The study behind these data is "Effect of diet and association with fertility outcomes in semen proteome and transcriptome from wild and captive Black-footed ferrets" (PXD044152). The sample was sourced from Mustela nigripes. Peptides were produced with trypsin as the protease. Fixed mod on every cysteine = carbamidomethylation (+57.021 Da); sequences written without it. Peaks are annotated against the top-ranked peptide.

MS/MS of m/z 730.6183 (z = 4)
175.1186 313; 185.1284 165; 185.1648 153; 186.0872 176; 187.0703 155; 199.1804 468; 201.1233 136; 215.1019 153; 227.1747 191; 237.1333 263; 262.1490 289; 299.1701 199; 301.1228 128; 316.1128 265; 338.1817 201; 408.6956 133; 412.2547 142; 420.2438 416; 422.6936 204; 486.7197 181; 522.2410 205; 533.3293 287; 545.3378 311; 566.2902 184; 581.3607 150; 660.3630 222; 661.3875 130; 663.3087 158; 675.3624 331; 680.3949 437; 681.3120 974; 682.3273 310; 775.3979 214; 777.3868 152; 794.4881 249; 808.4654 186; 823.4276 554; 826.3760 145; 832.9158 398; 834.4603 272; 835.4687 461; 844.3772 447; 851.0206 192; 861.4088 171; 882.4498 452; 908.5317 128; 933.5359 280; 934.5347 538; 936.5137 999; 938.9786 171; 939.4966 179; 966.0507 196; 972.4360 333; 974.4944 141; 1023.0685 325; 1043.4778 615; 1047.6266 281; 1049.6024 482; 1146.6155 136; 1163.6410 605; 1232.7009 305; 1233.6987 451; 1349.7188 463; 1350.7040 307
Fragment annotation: 175.1186 -> y1 +R; 545.3378 -> y4 +KLE; 660.3630 -> y5 +D; 823.4276 -> y6 +Y; 936.5137 -> y7 +L; 1049.6024 -> y8 +I; 1163.6410 -> y9 +N; 1349.7188 -> y10 +W; 675.3624 -> y10++; 775.3979 -> y12++ +AE; 832.9158 -> y13++ +D; 882.4498 -> y14++ +V; 938.9786 -> y15++ +I; 974.4944 -> y16++ +A; 237.1333 -> b2 +VH; 338.1817 -> b3 +T; 566.2902 -> b5 +VE; 681.3120 -> b6 +D; 844.3772 -> b7 +Y; 422.6936 -> b7++; 972.4360 -> b8 +Q; 486.7197 -> b8++; 1043.4778 -> b9 +A; 522.2410 -> b9++; 1146.6155 -> y9-NH3; 663.3087 -> b6-H2O; 826.3760 -> b7-H2O; 185.1284 -> internal AI; 187.0703 -> internal DA; 199.1804 -> internal IL-CO; 201.1233 -> internal TV; 215.1019 -> internal VD; 227.1747 -> internal IL; 316.1128 -> internal DAE; 412.2547 -> internal QAIV
Interpretation: VHTVEDYQAIVDAEWNILYDKLER (prob. 65%); alternatively VHTVEDYQAIVDAEWNILYDKIER (prob. 30%)